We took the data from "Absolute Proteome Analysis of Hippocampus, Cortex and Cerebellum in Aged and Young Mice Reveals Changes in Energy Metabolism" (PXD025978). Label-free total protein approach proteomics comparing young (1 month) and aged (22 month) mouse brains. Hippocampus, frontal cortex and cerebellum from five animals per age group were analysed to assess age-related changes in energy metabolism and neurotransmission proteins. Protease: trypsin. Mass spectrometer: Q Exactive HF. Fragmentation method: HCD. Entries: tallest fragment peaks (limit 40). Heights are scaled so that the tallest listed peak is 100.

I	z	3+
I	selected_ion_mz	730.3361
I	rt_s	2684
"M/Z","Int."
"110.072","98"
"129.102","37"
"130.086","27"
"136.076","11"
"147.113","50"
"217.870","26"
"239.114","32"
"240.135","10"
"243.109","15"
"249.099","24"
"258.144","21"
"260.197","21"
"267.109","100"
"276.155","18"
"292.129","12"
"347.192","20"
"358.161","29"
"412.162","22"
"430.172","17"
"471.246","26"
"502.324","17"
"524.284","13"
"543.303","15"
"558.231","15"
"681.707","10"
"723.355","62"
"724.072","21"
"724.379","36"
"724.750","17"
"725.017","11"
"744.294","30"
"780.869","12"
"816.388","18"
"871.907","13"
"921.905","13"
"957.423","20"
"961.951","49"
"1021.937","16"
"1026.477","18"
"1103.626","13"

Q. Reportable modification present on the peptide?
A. Yes. Reportable: deamidation on N6.

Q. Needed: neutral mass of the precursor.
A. Taking the proton mass 1.00728 off the m/z and then multiplying by 3 gives 2187.986 Da.

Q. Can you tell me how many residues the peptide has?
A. A total of 19 residues.

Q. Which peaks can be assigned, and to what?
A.
y1 +K 147.113
y2 +E 276.155
y3 +A 347.192
y9++ 524.284
y13++ 723.355
y14++ +N(deam) 780.869
y15++ +A 816.388
y17++ +YQ 961.951
y18++ +E 1026.477
b2 +HE 267.109
b3 +Y 430.172
b4 +Q 558.231
b6 +AN(deam) 744.294
b16++ 921.905
b17++ +A 957.423
y1-H2O 129.102
y1-NH3 130.086
y2-H2O 258.144
y16-NH3++ 871.907
b2-H2O 249.099
b3-H2O 412.162
a2 239.114
int YQ 292.129
int EDL 358.161
imm. H 110.072
imm. Y 136.076

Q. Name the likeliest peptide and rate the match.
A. HEYQAN(deam)GPEDLNRTCIAEK
Assignment confidence: confident